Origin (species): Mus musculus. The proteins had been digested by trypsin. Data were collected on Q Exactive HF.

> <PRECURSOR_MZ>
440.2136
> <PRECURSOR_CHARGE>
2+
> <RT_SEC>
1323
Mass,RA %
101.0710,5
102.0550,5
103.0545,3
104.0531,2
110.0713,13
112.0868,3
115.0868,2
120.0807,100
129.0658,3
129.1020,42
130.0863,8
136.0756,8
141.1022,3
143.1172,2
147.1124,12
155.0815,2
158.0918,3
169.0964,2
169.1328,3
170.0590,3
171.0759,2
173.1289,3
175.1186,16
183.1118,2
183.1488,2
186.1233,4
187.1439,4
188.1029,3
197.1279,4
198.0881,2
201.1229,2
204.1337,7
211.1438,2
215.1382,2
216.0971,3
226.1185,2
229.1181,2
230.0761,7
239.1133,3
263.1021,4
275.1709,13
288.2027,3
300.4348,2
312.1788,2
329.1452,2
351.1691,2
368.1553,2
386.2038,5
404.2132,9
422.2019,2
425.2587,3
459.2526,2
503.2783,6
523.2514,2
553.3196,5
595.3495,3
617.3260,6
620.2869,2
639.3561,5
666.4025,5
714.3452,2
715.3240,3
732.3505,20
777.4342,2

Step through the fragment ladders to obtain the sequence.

Precursor at m/z 440.2136 and 2+, hence neutral mass 878.413 Da.

y series (read from the C-terminus; start 19.018, water plus a proton):
y1 147.1124: +128.0946 = K
y2 204.1337: +57.0213 = G
y3 275.1709: +71.0372 = A
y4 404.2132: +129.0423 = E
y5 503.2783: +99.0651 = V
y6 617.3260: +114.0477 = N
y7 732.3505: +115.0245 = perhaps D
What remains between the final y ion and the whole peptide (MH+)? 147.07 = F

The steps fix F(115.0245 Da)NVEAGK, where a mass stands for residues that they leave open.

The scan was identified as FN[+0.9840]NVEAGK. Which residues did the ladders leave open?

N[+0.9840] weighs 115.027, for the gap of 115.0245.
The whole peptide comes to 878.413 Da, against 878.413 measured.

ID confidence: 0.99
Peak annotations: 101.0710 AG-CO internal; 102.0550 immonium E; 120.0807 immonium F; 129.0658 AG internal; 129.1020 y1-H2O; 130.0863 y1-NH3; 147.1124 y1; 186.1233 y2-H2O; 201.1229 VE-CO internal; 204.1337 y2; 229.1181 VE internal; 230.0761 N[+0.9840]N internal; 263.1021 b2; 275.1709 y3; 329.1452 N[+0.9840]NV internal; 386.2038 y4-H2O; 404.2132 y4; 503.2783 y5; 617.3260 y6; 714.3452 y7-H2O; 715.3240 y7-NH3; 732.3505 y7